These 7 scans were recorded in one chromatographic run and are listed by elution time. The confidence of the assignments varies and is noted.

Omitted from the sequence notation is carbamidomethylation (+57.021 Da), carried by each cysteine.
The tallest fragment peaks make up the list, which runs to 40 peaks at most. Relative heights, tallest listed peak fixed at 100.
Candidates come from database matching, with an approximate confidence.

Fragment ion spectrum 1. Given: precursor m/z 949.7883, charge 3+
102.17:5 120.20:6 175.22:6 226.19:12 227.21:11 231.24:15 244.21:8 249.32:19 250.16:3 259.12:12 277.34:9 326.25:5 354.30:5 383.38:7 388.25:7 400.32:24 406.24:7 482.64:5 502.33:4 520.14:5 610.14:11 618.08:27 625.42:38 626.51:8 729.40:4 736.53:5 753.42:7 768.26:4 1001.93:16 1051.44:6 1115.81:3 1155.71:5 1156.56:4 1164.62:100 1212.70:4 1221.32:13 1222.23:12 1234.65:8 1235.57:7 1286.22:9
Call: EFENPEVPREEQQ(deam)PQQQQPQPQR (prob. 0.20); EFENPEVPREEQQPQQ(deam)QQPQPQR (prob. 0.20); EFENPEVPREEQQPQQQ(deam)QPQPQR (prob. 0.20); EFENPEVPREEQ(deam)QPQQQQPQPQR (prob. 0.15)
Localization is not certain.
Fragment matches, taking the likeliest candidate:
175.22: y1
400.32: y3
625.42: y5
753.42: y6
1234.65: y10
618.08: y10²⁺
1001.93: y16²⁺
1051.44: y17²⁺
1164.62: y19²⁺
1286.22: y21²⁺
277.34: b2
406.24: b3
520.14: b4
736.53: y6-NH3
1155.71: y19-H2O²⁺
1212.70: y20-H2O²⁺
259.12: b2-H2O
388.25: b3-H2O
502.33: b4-H2O
729.40: b6-NH3
102.17: a1
249.32: a2
120.20: Imm-F
626.51: y5 M+1
1235.57: y10 M+1

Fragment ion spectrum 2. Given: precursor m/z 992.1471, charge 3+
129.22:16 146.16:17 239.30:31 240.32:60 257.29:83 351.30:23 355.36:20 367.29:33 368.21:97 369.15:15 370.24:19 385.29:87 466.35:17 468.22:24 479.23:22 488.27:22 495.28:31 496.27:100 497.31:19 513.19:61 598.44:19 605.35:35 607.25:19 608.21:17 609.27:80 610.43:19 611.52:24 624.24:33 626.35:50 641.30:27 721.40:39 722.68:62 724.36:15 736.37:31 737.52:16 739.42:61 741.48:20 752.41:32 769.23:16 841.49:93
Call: QQQQLLIQQQQQQQQQQPQQNHMS at M+1 (prob. 0.20); QQQQLLIQQQQQ(deam)QQQQQPQQNHMS (prob. 0.10); QQQQLLIQQQQ(deam)QQQQQQPQQNHMS (prob. 0.05); QQQQLLIQQQ(deam)QQQQQQQPQQNHMS (prob. 0.05)
Fragment matches, taking the likeliest candidate:
488.27: y4
841.49: y7
741.48: y12²⁺
257.29: b2
385.29: b3
513.19: b4
626.35: b5
739.42: b6
495.28: b4-H2O
598.44: a5 or y5-H2O

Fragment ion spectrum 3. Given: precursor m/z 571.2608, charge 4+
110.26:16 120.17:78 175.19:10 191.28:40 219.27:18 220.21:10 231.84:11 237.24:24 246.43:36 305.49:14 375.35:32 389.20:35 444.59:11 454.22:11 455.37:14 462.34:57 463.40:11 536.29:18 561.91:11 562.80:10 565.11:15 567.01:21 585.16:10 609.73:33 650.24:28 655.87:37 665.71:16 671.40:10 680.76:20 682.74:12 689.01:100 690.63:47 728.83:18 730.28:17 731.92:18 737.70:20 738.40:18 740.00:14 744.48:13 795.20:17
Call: DYRQSSGASSSSFSSGRASNSR at M+1 (prob. 0.30)
Fragment matches:
175.19: y1
690.63: y6
665.71: y13²⁺
744.48: y15²⁺
737.70: b6
120.17: Imm-F

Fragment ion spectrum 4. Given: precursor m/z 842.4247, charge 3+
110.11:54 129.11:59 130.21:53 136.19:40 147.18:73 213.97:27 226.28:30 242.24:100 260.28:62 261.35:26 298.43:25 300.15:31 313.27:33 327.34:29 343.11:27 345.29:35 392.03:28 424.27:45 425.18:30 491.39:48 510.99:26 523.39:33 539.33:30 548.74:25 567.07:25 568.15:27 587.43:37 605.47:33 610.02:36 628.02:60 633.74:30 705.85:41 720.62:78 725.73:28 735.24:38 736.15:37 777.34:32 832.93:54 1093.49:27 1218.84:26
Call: GAIVTVSSGSCCKPTPQLAAFSASK at M+1 (prob. 0.85)
Calculated mass: 2523.2461 Da
Bonds covered: 4 of 24
Fragment matches:
147.18: y1
539.33: y5
129.11: b2
242.24: b3
424.27: b5-H2O
523.39: b6-H2O

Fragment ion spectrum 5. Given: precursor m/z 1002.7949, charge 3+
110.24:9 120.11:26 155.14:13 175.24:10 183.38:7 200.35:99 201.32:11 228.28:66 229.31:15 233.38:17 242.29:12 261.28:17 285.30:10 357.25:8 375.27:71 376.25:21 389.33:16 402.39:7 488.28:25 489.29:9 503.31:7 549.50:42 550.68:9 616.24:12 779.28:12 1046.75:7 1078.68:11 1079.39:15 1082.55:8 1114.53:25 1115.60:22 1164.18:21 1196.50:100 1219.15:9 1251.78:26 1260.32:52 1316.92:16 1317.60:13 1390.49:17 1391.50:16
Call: NIFLQYASTEVDGEHYM(ox)TPEDFVQR at M+1 (prob. 0.45); NIFLQYASTEVDGEHYM(ox)TPEDFVQ(deam)R (prob. 0.10)
A deamidated peptide is hard to tell from a heavier isotope of the unmodified one.
Fragment matches, taking the likeliest candidate:
175.24: y1
402.39: y3
549.50: y4
1078.68: y18²⁺
228.28: b2
375.27: b3
488.28: b4
616.24: b5
779.28: b6
285.30: y2-H2O
357.25: b3-H2O
200.35: a2
110.24: Imm-H
120.11: Imm-F
376.25: b3 M+1
489.29: b4 M+1
550.68: y4 M+1

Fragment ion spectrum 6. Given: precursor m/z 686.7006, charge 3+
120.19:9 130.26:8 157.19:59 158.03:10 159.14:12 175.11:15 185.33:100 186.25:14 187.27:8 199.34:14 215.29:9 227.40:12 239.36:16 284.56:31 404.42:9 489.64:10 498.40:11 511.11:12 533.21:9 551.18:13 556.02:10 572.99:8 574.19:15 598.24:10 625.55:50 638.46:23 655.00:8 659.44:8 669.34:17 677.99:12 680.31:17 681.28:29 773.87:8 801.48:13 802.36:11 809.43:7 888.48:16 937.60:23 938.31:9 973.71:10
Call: LAVGN(deam)GLRPAIWEEFTQR (prob. 0.80); LAVGNGLR(cit)PAIWEEFTQR (prob. 0.05)
Localization is not certain.
Fragment matches, taking the likeliest candidate:
175.11: y1
404.42: y3
551.18: y4
680.31: y5
809.43: y6
498.40: y7²⁺
773.87: y12²⁺
937.60: y16²⁺
185.33: b2
533.21: y4-H2O
157.19: a2 or y1-H2O
625.55: b12²⁺ or y16³⁺
120.19: Imm-F
159.14: Imm-W

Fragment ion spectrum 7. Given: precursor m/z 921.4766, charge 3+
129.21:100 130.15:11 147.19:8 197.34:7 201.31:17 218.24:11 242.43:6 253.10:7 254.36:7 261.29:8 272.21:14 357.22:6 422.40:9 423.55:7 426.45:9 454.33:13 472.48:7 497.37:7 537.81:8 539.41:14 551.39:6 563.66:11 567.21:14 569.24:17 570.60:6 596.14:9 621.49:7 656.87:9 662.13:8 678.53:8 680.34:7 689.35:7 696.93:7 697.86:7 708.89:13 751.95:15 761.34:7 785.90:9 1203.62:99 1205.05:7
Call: DLKPENLLIDHQGYIQ(deam)VTDFGFAK (prob. 0.45); DLKPEN(deam)LLIDHQGYIQVTDFGFAK (prob. 0.15); DLKPENLLIDHQGYIQVTDFGFAK at M+1 (prob. 0.10); DLKPENLLIDHQ(deam)GYIQVTDFGFAK (prob. 0.10)
Fragment matches, taking the likeliest candidate:
147.19: y1
218.24: y2
422.40: y4
569.24: y5
1203.62: y21²⁺
357.22: b3
454.33: b4
708.89: b12²⁺
129.21: y1-H2O
551.39: y5-H2O
680.34: b6-NH3
201.31: a2 or y2-NH3

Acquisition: Organism: Mus musculus. Recorded for this sample: material: retina; genotype: RhoP23H/WT heterozygous; health: retinitis pigmentosa model (autosomal dominant). Digestion: trypsin. Instrument and fragmentation method: Orbitrap Fusion Lumos, HCD. Fragment m/z values are accurate only to about 0.5.